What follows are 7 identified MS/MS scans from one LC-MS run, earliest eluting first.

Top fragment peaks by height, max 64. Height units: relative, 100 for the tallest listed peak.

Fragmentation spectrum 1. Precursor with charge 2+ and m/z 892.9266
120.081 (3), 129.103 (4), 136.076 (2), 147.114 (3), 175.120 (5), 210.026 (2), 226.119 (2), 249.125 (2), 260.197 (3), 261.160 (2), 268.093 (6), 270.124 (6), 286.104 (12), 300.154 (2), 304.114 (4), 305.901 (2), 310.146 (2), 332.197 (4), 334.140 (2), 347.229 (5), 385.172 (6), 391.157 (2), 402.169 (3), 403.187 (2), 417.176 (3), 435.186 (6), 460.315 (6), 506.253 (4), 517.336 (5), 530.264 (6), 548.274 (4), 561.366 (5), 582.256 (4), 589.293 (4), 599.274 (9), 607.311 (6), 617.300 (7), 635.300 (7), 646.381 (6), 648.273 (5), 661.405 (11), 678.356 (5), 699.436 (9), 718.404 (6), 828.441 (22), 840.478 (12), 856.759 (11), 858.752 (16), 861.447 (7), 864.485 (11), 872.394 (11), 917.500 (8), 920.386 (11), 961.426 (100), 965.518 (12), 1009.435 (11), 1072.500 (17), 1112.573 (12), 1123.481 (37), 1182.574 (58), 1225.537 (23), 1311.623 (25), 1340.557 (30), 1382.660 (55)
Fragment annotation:
120.081 → imm. F
129.103 → y1-H2O
147.114 → y1
260.197 → y2
286.104 → b3-H2O
300.154 → internal VAE
304.114 → b3
385.172 → b4-H2O
403.187 → b4
435.186 → internal FAES
517.336 → y5
646.381 → y6
864.485 → y8
965.518 → y9
1182.574 → y11
1311.623 → y12
1382.660 → y13
Candidate sequences:
  DSTVAEGC(cam)TFAESAVIK: 99%
PTMs: carbamidomethylation on C8; Cleavages seen: 10 of 16; Measured neutral mass: 1783.839 Da

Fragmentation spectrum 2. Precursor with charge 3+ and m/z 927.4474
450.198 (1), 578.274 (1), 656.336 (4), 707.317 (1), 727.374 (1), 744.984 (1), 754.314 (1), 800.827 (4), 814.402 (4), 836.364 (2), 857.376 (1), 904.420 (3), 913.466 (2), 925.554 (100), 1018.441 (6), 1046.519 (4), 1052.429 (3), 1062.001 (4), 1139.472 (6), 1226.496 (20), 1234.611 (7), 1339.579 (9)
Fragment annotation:
656.336 → y6
727.374 → y7
814.402 → y8
904.420 → y17(2+)
913.466 → y9
1062.001 → y20(2+)
1234.611 → y12
Candidate sequences:
  ATEGVTVSEVVEDETPSHVSAPTEPGR: 90%
PTMs: none; Cleavages seen: 7 of 26; Measured neutral mass: 2779.320 Da

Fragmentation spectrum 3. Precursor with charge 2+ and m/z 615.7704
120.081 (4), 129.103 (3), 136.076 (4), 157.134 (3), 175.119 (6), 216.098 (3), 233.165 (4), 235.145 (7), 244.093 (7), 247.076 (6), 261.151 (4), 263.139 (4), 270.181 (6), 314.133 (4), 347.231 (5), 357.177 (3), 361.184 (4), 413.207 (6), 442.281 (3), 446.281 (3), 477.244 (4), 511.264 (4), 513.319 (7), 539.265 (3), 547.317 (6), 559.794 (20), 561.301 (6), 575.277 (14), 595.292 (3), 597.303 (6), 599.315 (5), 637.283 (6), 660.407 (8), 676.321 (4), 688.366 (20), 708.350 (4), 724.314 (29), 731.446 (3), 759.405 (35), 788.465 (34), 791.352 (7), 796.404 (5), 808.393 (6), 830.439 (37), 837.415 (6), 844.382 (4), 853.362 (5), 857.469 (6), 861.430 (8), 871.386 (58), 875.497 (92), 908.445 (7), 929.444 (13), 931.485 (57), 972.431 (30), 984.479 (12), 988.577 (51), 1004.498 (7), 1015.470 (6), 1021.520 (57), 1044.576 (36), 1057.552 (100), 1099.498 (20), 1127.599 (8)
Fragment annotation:
120.081 → imm. F
129.103 → y1-H2O
247.076 → b2
637.283 → y5
724.314 → y6
871.386 → y7
984.479 → y8
1099.498 → y9
Candidate sequences:
  MDLFSC(cam)GC(cam)IK: 99%
PTMs: carbamidomethylation on C6 and carbamidomethylation on C8; Cleavages seen: 5 of 9; Measured neutral mass: 1229.526 Da
Probable second peptide in the scan: NELSGALTGLTR [z=2] - y1 175.119, b2 244.093, b3 357.177, y6 660.407, y7 731.446, y8 788.465, y9 875.497, y10 988.577, b11 1057.552

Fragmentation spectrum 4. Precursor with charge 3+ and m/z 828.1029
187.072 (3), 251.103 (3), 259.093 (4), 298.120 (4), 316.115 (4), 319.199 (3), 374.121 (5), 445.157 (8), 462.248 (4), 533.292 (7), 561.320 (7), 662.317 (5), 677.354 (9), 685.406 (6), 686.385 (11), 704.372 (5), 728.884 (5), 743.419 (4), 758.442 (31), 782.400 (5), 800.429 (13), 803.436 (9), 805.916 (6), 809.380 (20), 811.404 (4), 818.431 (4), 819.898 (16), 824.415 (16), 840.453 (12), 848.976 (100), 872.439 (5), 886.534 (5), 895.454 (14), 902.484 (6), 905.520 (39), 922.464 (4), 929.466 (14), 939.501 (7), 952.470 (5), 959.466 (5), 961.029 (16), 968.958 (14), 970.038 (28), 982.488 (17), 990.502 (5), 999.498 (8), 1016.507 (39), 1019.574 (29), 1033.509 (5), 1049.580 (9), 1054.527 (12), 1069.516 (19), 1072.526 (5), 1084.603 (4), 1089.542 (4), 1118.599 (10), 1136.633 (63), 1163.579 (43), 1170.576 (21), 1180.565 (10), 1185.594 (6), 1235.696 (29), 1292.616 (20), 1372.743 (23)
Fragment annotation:
187.072 → b2
251.103 → internal SY
259.093 → internal EE
316.115 → b3
319.199 → y3
374.121 → internal DEE
445.157 → b4
462.248 → internal PNLH
561.320 → internal PNLHV
743.419 → y13(2+)
758.442 → y7
840.453 → y15-NH3(2+)
848.976 → y15(2+)
886.534 → y8
905.520 → y16(2+)
961.029 → y17-H2O(2+)
970.038 → y17(2+)
1019.574 → y18(2+)
1136.633 → y10
1235.696 → y11
Candidate sequences:
  ADEEVELPNLHVSYKPQTITAK: 99%
PTMs: none; Cleavages seen: 12 of 21; Measured neutral mass: 2481.287 Da

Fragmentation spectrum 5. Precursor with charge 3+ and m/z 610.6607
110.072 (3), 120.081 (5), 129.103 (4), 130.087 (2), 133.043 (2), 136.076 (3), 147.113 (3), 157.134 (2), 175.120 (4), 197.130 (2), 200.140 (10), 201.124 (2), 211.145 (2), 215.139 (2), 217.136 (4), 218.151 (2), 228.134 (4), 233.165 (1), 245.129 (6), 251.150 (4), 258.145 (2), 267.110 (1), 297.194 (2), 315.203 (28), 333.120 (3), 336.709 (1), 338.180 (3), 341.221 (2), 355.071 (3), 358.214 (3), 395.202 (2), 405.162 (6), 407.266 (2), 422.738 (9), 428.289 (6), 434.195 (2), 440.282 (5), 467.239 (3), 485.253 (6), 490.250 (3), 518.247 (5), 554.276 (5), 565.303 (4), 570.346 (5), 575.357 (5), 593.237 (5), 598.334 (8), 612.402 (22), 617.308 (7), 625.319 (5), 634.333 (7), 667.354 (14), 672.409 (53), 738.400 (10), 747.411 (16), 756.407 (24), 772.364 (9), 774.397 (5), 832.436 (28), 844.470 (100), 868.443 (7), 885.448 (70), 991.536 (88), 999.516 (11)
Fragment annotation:
110.072 → imm. H
120.081 → imm. F
129.103 → y1-H2O
130.087 → y1-NH3
133.043 → imm. C(cam)
147.113 → y1
200.140 → y2-H2O
201.124 → y2-NH3
211.145 → internal LP
217.136 → internal PF-CO
218.151 → y2
245.129 → internal PF
251.150 → b2
297.194 → y3-H2O
315.203 → y3
336.709 → y6(2+)
338.180 → b3
358.214 → internal PFL
405.162 → internal C(cam)PF
428.289 → y4
467.239 → b4-H2O
485.253 → b4
518.247 → internal IC(cam)PF
575.357 → y5
598.334 → b5
667.354 → b6-H2O
672.409 → y6
738.400 → b7-H2O
756.407 → b7
832.436 → y7
885.448 → b8
Candidate sequences:
  IHSFLSAEIC(cam)PFLPAK: 99%
PTMs: carbamidomethylation on C10; Cleavages seen: 13 of 15; Measured neutral mass: 1828.960 Da

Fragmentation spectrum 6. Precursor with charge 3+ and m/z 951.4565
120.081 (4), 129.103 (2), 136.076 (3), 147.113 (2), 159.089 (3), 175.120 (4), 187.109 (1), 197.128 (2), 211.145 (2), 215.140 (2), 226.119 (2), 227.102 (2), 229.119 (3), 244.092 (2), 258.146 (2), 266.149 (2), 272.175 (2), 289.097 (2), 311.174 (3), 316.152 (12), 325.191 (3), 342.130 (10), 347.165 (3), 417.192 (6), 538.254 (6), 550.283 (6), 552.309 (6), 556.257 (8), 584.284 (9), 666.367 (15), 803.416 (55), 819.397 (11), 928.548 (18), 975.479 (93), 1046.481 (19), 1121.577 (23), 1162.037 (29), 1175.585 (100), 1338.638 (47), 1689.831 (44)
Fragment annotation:
136.076 → imm. Y
175.120 → y1
197.128 → internal LT-H2O
215.140 → internal LT
229.119 → internal DL
258.146 → internal SLG
289.097 → internal QC(cam)
316.152 → b3
342.130 → internal PDE
552.309 → y4
666.367 → y5
803.416 → y6
975.479 → y8
1162.037 → y19(2+)
1175.585 → y10
1338.638 → y11
Candidate sequences:
  SDLLTPDEIEQC(cam)LYSLGDHNTYLR: 90%
PTMs: carbamidomethylation on C12; Cleavages seen: 9 of 23; Measured neutral mass: 2851.348 Da

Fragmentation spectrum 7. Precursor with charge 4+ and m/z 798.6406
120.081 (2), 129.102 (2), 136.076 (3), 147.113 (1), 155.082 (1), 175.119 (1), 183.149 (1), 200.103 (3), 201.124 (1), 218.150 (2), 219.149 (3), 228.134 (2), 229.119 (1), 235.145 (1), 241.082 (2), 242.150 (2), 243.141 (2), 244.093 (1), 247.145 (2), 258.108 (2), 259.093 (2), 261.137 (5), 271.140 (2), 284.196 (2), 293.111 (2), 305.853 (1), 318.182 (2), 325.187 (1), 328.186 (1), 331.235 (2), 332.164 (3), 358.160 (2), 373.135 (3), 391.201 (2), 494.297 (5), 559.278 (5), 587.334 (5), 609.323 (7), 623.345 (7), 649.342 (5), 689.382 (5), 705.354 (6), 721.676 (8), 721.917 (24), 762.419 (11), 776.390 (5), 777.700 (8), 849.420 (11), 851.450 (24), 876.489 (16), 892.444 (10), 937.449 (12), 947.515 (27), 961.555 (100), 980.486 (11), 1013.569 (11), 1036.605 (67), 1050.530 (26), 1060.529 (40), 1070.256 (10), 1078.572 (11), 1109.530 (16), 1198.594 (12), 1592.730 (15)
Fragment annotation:
120.081 → imm. F
129.102 → y1-H2O
136.076 → imm. Y
147.113 → y1
201.124 → y2-NH3
218.150 → y2
219.149 → a2
247.145 → b2
284.196 → internal VAL
318.182 → b3
331.235 → y3
332.164 → internal ALM(ox)
358.160 → internal ELD
373.135 → internal QED
494.297 → y4
609.323 → y5
649.342 → b6
762.419 → b7
851.450 → y7
980.486 → y8
1078.572 → b10
1109.530 → y9
Candidate sequences:
  FVALM(ox)AISQTIEYVQEDQEEELDYIAK: 99%
PTMs: oxidation on M5; Cleavages seen: 13 of 26; Measured neutral mass: 3190.533 Da

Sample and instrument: Species listed for the study: Homo sapiens and Toxoplasma gondii RH. Experimental condition: strain: RH AP2XII-1 mAID / AP2XI-2 mAID; material: infected human foreskin fibroblast cells; genotype: AP2XII-1 and AP2XI-2 conditional double knockdown (auxin-inducible degron); treatment: indole-3-acetic acid (AP2 depletion); time: 48 h; medium: DMEM with 10% fetal bovine serum. Proteins were cut into peptides with trypsin. Measured on Q Exactive HF.